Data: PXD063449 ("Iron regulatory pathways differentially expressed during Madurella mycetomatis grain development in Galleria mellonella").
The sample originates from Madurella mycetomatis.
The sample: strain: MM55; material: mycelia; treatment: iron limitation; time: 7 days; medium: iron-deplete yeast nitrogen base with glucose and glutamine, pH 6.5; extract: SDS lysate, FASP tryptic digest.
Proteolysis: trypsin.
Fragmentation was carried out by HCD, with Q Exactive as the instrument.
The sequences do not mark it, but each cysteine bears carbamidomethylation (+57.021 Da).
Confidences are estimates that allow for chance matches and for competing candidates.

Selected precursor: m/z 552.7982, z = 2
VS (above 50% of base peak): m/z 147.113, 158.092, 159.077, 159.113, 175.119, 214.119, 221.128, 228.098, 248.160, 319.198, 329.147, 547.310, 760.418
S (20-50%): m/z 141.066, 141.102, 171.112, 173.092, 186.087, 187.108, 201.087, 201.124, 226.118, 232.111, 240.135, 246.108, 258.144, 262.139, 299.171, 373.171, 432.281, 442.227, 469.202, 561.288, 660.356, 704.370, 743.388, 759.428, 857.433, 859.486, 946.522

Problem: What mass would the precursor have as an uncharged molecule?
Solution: Using (m/z − 1.00728) × 2, the mass is 1103.582 Da.

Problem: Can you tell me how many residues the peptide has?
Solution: 11 amino acid residues.

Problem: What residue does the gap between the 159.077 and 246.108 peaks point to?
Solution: The distance between the peaks is 87.031, which fits the residue mass of serine (S), 87.032.

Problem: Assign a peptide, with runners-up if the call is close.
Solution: SASVNVDIATK, very high, 99%

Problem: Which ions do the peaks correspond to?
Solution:
mz,ion
141.066,b2-H2O
147.113,y1
159.077,b2
159.113,int SV-CO
173.092,int AT
187.108,int SV
214.119,int VN
228.098,b3-H2O
240.135,int ASV-H2O
246.108,b3
248.160,y2
258.144,int ASV
319.198,y3
329.147,int NVD
432.281,y4
442.227,int NVDI
547.310,y5
743.388,y7-NH3
760.418,y7
857.433,b9
859.486,y8
946.522,y9

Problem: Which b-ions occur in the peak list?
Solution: b2, b3 and b9.

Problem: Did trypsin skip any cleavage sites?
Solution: It has none.